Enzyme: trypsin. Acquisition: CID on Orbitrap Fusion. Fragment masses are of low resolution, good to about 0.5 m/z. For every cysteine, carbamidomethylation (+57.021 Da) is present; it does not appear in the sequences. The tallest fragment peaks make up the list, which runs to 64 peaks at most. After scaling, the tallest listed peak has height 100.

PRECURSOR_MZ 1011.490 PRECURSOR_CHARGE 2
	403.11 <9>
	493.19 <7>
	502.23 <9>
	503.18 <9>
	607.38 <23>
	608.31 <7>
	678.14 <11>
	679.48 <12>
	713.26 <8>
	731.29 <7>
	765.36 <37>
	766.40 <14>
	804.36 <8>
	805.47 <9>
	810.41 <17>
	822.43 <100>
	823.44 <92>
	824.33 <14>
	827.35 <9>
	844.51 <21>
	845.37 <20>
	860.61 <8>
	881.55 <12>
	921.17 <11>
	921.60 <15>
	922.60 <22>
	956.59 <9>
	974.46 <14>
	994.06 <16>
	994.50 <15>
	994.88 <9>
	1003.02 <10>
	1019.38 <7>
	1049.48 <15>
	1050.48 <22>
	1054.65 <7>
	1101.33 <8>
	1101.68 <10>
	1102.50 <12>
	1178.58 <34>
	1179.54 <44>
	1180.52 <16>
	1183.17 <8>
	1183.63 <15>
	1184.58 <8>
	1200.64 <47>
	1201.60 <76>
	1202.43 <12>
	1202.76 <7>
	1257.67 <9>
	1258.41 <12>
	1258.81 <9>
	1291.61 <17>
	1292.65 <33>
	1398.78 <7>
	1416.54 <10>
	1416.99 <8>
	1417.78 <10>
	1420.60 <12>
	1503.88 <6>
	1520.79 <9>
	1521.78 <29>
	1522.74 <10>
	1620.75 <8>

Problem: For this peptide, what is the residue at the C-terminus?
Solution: K, that is, lysine.

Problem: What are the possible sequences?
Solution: GMDVVTQIEQVGSANGTTSK (99%)

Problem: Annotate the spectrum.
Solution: 403.11 is b4 | 493.19 is y5 | 502.23 is b5 | 607.38 is y6 | 608.31 is y6 13C | 713.26 is b7-H2O | 731.29 is b7 | 765.36 is y8 | 766.40 is y8 13C | 804.36 is y9-H2O | 805.47 is y9-NH3 | 810.41 is y16++ | 822.43 is y9 | 827.35 is b8-NH3 | 844.51 is b8 | 921.60 is y10 | 956.59 is b9-NH3 | 1049.48 is y11 | 1101.68 is b10 | 1178.58 is y12 | 1183.63 is b11-NH3 | 1184.58 is b11-NH3 13C | 1200.64 is b11 | 1257.67 is b12 | 1291.61 is y13 | 1398.78 is b14-NH3 | 1503.88 is y15-NH3 | 1520.79 is y15

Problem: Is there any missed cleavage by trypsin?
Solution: There are none.